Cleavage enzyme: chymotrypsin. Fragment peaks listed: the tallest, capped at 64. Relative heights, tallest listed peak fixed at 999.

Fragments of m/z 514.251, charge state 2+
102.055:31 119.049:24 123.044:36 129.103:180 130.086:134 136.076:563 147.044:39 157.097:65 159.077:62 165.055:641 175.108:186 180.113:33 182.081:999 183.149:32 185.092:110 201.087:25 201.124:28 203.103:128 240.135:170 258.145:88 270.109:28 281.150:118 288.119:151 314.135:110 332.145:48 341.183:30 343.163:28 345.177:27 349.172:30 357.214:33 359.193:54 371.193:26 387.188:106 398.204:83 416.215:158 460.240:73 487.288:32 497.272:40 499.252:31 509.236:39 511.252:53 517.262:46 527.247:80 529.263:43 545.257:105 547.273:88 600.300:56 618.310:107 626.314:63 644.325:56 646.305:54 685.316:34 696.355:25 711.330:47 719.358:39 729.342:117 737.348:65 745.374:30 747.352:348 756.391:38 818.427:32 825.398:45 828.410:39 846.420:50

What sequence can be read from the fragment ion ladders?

For precursor m/z 514.251 and charge 2+: neutral mass 1026.487 Da.

y fragments, read from the C-terminus, starting with one water and one proton (19.018):
y1 182.081: +163.063 = Y
y2 281.150: +99.069 = V
y? 696.355: +415.205 = an unresolved gap
y? 825.398: +129.043 = E
Taking the last y ion from MH+ leaves 202.10 = a gap (could be A + M, or T + T, in either order)

b ladder, read from the N-terminal end, beginning with a proton (1.007):
b2 203.103: +202.096 = a gap (could be A + M, or T + T, in either order)
b3 332.145: +129.042 = E
b4 460.240: +128.095 = K
b5 547.273: +87.033 = S
b6 618.310: +71.037 = A
b7 747.352: +129.042 = E
b8 846.420: +99.068 = V
From the final b ion to the whole peptide (MH+ minus water): 163.06 = Y

Putting the steps together: (202.096 Da)EKSAEVY. This is not a full sequence.

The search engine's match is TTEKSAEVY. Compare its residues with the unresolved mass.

202.096 = TT (calculated 202.095)
Peptide mass: 1026.487 Da (calculated).

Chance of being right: 99%
Annotated peaks: y1 at 182.081; y2 at 281.150; y6 at 696.355; y7 at 825.398; b2 at 203.103; b3 at 332.145; b4 at 460.240; b5 at 547.273; b6 at 618.310; b7 at 747.352; b8 at 846.420; b2-H2O at 185.092; b3-H2O at 314.135; b5-H2O at 529.263; b6-H2O at 600.300; b7-H2O at 729.342; b8-H2O at 828.410; a2 at 175.108; a7 at 719.358; a8 at 818.427; int. SA at 159.077; int. AE at 201.087; int. EK-H2O at 240.135; int. EK at 258.145; int. SAE-H2O at 270.109; int. SAE at 288.119; int. TEK-H2O at 341.183; int. EKS at 345.177; int. TEK at 359.193; int. SAEV at 387.188; int. EKSA at 416.215; immonium E at 102.055; immonium Y at 136.076